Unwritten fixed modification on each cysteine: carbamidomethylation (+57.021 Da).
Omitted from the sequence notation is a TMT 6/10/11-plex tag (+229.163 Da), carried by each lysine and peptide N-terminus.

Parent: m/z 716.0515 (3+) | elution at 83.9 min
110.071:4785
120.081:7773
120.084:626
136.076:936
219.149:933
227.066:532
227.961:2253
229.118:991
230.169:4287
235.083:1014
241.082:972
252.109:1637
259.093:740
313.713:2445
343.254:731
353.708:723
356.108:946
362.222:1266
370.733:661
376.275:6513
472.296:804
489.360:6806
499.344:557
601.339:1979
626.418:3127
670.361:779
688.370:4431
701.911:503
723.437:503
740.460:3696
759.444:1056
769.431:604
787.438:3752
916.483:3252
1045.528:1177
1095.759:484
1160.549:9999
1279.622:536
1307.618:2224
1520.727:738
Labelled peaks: 376.275 is y1, 489.360 is y2, 626.418 is y3, 313.713 is y3^2+, 740.460 is y4, 370.733 is y4^2+, 343.254 is b1, 472.296 is b2, 601.339 is b3, 688.370 is b4, 787.438 is b5, 916.483 is b6, 1045.528 is b7, 1160.549 is b8, 1307.618 is b9, 1520.727 is b11, 723.437 is y4-17, 362.222 is y4-17^2+, 670.361 is b4-18, 769.431 is b5-18, 759.444 is a5, 1279.622 is a9, 229.118 is VE internal, 241.082 is EE-18 internal, 252.109 is NH internal, 259.093 is EE internal, 110.071 is immonium H, 120.081 is immonium F, 230.169 is whole tag
Candidate peptides: {"LEESVEEDFVNHLK": "99%"}
Modifications: only the fixed ones | Molecular formula: C90[13C]8H154N20[15N]2O31 | Bond coverage: 13 of 13 | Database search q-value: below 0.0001 | Source protein: RH07106p (Dmel\CG3061, Q9VFP0) | Protein positions: 311-324 | Measured neutral mass: 2145.133 Da

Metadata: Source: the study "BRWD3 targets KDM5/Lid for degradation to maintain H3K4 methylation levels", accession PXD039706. Sample species: Drosophila melanogaster. The sample: material: embryos; time: 18-24 h after egg laying; extract: anti-HA immunoprecipitation; mixed conditions: BRWD3-HA IP and Oregon-R control IP, 3 replicates each. Peptides were generated by digestion with trypsin. Acquisition: HCD on Orbitrap Fusion.